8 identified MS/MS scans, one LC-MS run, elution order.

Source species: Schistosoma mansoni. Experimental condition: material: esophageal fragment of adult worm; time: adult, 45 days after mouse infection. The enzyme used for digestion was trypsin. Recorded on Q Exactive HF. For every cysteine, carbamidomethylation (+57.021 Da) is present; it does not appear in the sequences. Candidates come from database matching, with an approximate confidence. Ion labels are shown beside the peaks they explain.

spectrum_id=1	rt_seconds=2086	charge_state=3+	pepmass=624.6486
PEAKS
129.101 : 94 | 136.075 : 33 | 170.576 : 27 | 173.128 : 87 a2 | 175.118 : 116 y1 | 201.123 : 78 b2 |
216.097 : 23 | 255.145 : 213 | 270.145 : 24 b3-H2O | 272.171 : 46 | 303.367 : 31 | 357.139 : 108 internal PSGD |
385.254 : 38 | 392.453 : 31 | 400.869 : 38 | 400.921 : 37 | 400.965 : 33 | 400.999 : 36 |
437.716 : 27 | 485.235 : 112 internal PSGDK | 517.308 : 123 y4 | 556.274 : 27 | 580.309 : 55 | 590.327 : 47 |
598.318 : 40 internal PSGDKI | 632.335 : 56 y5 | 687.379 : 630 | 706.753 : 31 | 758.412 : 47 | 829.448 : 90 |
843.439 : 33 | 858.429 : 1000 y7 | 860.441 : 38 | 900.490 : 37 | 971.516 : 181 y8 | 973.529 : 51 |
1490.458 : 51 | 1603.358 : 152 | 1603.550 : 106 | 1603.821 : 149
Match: ISSEPSGDKIPEDTQIR (0.90)
Modified residues: none
Elemental formula: C78H130N22O31
Monoisotopic mass: 1870.9272 Da
Mass error: -1.7 ppm
Bonds covered: 6 of 16

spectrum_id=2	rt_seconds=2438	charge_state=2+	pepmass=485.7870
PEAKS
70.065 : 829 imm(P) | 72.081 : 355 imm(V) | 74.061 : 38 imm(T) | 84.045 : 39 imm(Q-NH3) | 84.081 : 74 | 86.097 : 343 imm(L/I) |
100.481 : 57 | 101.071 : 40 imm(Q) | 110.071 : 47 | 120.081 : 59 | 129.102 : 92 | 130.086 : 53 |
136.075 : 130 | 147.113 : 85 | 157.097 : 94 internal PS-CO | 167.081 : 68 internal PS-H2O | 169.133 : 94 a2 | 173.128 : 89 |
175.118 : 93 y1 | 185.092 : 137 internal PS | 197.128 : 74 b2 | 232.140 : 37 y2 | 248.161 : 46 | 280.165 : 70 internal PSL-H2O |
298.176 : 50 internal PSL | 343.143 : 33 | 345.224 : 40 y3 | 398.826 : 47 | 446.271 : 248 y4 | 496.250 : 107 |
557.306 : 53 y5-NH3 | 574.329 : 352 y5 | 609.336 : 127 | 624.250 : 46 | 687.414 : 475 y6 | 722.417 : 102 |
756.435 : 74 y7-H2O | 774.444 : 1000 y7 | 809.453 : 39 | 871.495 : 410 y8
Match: VPSLQTIGR (0.99)
Modified residues: none
Elemental formula: C42H75N13O13
Monoisotopic mass: 969.5607 Da
Mass error: -1.3 ppm
Bonds covered: 8 of 8
Further peaks fit a co-eluting peptide: CSLLTGYR [z=2] - 496.250 = y4, 609.336 = y5, 722.417 = y6, 809.453 = y7

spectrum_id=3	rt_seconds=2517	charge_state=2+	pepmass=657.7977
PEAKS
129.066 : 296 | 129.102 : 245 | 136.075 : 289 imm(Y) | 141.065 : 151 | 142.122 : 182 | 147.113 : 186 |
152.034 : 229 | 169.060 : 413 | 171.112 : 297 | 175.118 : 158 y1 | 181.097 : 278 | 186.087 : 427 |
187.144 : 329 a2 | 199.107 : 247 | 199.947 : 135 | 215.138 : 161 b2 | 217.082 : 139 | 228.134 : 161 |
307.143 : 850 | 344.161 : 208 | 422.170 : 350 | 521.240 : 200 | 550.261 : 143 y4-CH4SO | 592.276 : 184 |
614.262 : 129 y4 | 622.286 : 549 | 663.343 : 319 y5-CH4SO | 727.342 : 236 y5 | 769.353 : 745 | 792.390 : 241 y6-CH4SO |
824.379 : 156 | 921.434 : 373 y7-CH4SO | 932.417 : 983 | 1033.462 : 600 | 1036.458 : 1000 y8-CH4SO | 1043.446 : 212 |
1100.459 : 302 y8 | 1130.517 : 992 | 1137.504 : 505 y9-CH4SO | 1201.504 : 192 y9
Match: ITDEELEM[Oxidation]YR (0.90)
Modified residues: oxidation on M8
Elemental formula: C55H87N13O22S
Monoisotopic mass: 1313.5809 Da
Mass error: -0.1 ppm
Bonds covered: 5 of 9
Further peaks fit a co-eluting peptide: GQPTYFTVDCK [z=2] - 147.113 = y1, 186.087 = b2, 307.143 = y2, 422.170 = y3, 521.240 = y4, 622.286 = y5, 769.353 = y6, 932.417 = y7, 1033.462 = y8, 1130.517 = y9

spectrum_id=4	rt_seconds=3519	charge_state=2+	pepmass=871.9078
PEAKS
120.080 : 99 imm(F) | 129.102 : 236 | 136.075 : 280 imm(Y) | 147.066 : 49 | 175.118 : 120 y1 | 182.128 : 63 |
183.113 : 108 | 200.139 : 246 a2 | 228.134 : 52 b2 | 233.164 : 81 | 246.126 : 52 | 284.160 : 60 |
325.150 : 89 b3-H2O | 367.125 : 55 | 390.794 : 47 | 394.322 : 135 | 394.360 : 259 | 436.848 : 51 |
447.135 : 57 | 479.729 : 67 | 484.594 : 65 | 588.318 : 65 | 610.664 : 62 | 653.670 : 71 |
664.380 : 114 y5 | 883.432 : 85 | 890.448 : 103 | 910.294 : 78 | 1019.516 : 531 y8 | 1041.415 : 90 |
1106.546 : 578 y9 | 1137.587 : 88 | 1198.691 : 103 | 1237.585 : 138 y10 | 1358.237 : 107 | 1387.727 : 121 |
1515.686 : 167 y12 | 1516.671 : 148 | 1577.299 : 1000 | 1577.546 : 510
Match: QVDYMSPEETQFLR (0.90)
Modified residues: none
Elemental formula: C76H115N19O26S
Monoisotopic mass: 1741.7981 Da
Mass error: +1.7 ppm
Bonds covered: 6 of 13

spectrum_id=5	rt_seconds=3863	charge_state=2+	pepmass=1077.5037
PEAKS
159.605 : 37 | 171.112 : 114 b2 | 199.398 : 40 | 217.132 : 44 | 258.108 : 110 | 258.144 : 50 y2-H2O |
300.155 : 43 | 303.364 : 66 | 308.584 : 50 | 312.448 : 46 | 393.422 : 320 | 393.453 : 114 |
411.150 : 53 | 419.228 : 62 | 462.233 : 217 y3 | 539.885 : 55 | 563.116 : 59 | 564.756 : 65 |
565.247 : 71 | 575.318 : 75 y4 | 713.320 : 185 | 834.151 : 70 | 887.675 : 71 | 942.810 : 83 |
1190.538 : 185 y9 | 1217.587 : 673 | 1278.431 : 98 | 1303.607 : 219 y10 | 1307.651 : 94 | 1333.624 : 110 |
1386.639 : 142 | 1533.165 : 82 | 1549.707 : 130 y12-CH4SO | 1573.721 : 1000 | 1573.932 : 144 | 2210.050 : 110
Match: AVIGEAYM[Oxidation]LNQDEELWEK (0.90)
Modified residues: oxidation on M8
Elemental formula: C95H144N22O33S
Monoisotopic mass: 2152.9987 Da
Mass error: -2.7 ppm
Bonds covered: 5 of 17

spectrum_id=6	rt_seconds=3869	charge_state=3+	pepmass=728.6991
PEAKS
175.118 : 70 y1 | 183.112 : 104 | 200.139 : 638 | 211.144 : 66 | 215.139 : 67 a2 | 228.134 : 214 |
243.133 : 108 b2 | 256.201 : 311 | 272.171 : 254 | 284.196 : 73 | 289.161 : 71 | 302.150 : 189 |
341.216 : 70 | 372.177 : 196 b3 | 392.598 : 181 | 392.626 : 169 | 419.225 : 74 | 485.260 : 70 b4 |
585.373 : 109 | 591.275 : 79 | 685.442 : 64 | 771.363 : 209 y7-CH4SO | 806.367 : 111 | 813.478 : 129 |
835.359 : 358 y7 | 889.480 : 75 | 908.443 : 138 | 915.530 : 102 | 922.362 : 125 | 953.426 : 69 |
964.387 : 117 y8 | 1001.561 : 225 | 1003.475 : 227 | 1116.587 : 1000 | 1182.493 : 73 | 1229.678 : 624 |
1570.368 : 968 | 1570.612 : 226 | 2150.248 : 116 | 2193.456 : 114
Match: IEEIPLLQANVEPEAM[Oxidation]ESR (0.90)
Modified residues: oxidation on M16
Elemental formula: C93H154N24O34S
Monoisotopic mass: 2183.0780 Da
Mass error: -1.2 ppm
Bonds covered: 6 of 18
Further peaks fit a co-eluting peptide: NLLDSTEVTLVPR [z=2] - 228.134 = b2, 272.171 = y2, 341.216 = b3, 585.373 = y5, 813.478 = y7, 1001.561 = y9, 1116.587 = y10, 1229.678 = y11

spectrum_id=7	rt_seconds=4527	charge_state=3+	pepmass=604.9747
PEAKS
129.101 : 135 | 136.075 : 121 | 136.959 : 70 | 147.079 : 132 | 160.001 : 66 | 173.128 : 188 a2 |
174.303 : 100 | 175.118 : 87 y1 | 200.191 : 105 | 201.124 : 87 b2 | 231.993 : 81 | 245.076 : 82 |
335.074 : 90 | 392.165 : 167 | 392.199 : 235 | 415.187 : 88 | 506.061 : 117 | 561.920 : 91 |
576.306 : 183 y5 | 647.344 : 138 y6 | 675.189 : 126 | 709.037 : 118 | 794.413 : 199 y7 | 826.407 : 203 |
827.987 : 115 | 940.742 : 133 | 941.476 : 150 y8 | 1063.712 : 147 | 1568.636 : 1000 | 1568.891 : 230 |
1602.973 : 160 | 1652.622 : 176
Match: TVESALGDVFFAAQTTR (0.90)
Modified residues: none
Elemental formula: C80H125N21O27
Monoisotopic mass: 1811.9054 Da
Mass error: -1.7 ppm
Bonds covered: 6 of 16

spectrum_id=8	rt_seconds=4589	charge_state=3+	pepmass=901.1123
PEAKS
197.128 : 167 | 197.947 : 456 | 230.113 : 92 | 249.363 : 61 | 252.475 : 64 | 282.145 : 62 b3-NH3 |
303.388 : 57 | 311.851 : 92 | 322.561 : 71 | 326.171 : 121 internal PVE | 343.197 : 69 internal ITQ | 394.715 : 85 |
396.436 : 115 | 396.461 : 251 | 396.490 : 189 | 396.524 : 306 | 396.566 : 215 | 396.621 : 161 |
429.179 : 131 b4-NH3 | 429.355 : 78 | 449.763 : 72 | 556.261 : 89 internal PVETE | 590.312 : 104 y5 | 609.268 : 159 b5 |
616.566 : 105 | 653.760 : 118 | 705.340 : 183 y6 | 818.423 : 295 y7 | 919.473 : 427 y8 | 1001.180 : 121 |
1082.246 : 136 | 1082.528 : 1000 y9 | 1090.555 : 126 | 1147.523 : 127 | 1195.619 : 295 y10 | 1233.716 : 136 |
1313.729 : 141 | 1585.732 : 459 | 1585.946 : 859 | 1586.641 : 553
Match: QVAM[Oxidation]YPVETEITQLYTLDDSQLK (0.90)
Modified residues: oxidation on M4
Elemental formula: C119H189N27O42S
Monoisotopic mass: 2700.3204 Da
Mass error: -2.0 ppm
Bonds covered: 7 of 22